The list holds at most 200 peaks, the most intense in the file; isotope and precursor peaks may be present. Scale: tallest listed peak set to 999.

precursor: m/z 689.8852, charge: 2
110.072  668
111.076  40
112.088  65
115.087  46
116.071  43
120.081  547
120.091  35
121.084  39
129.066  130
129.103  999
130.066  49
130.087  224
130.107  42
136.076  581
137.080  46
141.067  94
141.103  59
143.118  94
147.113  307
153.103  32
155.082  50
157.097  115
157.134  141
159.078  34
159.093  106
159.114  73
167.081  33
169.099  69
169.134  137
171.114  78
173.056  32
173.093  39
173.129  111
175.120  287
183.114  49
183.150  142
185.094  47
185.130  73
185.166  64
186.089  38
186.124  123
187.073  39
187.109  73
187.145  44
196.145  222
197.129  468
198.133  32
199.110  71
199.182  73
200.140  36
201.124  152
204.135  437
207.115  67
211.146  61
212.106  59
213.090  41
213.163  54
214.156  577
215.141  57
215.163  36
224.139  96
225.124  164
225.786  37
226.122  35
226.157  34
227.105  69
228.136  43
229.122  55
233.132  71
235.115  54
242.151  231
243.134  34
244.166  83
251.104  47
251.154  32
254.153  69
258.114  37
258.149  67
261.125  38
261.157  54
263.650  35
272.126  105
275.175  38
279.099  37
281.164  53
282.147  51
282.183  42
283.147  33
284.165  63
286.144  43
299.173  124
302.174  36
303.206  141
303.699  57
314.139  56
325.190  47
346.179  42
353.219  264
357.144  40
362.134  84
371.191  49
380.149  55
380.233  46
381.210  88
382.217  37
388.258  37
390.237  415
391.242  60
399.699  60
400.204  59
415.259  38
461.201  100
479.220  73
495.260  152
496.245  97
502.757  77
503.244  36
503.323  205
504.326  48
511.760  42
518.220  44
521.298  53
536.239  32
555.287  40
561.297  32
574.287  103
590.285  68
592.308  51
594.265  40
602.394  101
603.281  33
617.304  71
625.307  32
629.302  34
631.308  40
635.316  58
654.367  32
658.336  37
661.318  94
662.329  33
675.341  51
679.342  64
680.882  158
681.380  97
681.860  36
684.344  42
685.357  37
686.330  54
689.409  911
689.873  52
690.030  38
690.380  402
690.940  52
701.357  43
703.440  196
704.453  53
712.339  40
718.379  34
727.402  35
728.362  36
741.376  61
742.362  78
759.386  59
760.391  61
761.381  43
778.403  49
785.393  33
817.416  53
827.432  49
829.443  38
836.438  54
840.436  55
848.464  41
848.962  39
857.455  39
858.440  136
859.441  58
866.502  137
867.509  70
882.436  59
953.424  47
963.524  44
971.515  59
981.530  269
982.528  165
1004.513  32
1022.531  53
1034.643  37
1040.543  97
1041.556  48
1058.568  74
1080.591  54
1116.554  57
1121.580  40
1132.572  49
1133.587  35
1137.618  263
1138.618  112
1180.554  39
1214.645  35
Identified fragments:
  129.103 y(1)-H2O
  130.087 y(1)-NH3
  130.107 y(1)-H2O 13C
  136.076 immonium Y
  137.080 immonium Y 13C
  147.113 y(1)
  186.124 y(2)-H2O
  187.109 y(2)-NH3
  204.135 y(2)
  214.156 a(2)
  224.139 b(2)-H2O
  225.124 b(2)-NH3
  242.151 b(2)
  272.126 internal GVD
  281.164 b(3)-H2O
  282.147 b(3)-NH3
  299.173 b(3)
  303.206 y(3)
  362.134 internal DYT-H2O
  380.149 internal DYT
  380.233 b(4)-H2O
  381.210 b(4)-NH3
  390.237 y(4)
  391.242 y(4) 13C
  495.260 b(5)-H2O
  496.245 b(5)-NH3
  503.323 y(5)
  504.326 y(5) 13C
  602.394 y(6)
  680.882 p-H2O++
  681.380 p-H2O++ 13C
  703.440 y(7)
  858.440 b(8)-H2O
  859.441 b(8)-H2O 13C
  866.502 y(8)
  867.509 y(8) 13C
  963.524 y(9)-H2O
  971.515 b(9)-H2O
  981.530 y(9)
  982.528 y(9) 13C
  1058.568 b(10)-H2O
  1080.591 y(10)
  1137.618 y(11)
  1138.618 y(11) 13C
  1214.645 b(12)-H2O
Call: QLGVDYTVISVGK
Probability correct: 99%
Calculated monoisotopic mass: 1377.7504 Da
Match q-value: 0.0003
Precursor neutral mass: 1377.756 Da

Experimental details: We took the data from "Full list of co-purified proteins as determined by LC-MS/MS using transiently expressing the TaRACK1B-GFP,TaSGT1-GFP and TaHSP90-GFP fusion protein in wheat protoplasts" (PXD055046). Sampled organism(s): Triticum aestivum. GFP-tagged wheat proteins TaRACK1B, TaSGT1 and TaHSP90 were transiently expressed in wheat protoplasts and immunoprecipitated to identify their co-purifying interacting proteins by LC-MS/MS. Each run holds the pull-down of one bait protein. Recorded for this sample: material: protoplasts; genotype: transient expression of TaSGT1-GFP; treatment: bait TaSGT1-GFP; time: 16 h after transfection; extract: immunoprecipitation eluate. Protease for the digest: trypsin. Fragmented by HCD.